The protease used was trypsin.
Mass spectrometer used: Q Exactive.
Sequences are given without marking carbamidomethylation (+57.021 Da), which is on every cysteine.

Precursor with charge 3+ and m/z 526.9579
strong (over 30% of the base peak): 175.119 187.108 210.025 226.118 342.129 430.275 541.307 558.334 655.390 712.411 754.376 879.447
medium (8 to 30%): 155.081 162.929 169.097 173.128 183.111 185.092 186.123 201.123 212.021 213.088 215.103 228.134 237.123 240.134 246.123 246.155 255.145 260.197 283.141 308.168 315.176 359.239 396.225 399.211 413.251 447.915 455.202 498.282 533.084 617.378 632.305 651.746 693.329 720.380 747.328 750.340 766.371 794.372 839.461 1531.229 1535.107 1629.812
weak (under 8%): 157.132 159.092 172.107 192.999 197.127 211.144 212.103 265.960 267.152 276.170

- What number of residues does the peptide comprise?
  15 residues in total.

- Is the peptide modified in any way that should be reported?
  None to report.

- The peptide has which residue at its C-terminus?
  Arginine, i.e. R.

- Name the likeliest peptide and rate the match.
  {"GKLNPDELGPQALAR": "secure, 99%"}

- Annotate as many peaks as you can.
    175.119 y1
  246.155 y2
  359.239 y3
  430.275 y4
  558.334 y5
  655.390 y6
  712.411 y7
  186.123 b2
  413.251 b4
  754.376 b7
  541.307 y5-NH3
  169.097 b2-NH3
  396.225 b4-NH3
  283.141 int GPQ
  342.129 int PDE

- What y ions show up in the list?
  y1, y2, y3, y4, y5, y6 and y7.

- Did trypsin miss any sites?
  It contains 1, located after K2.

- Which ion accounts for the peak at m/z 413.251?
  The peak at m/z 413.251 belongs to b4, i.e. the first 4 residues (GKLN), charge 1+.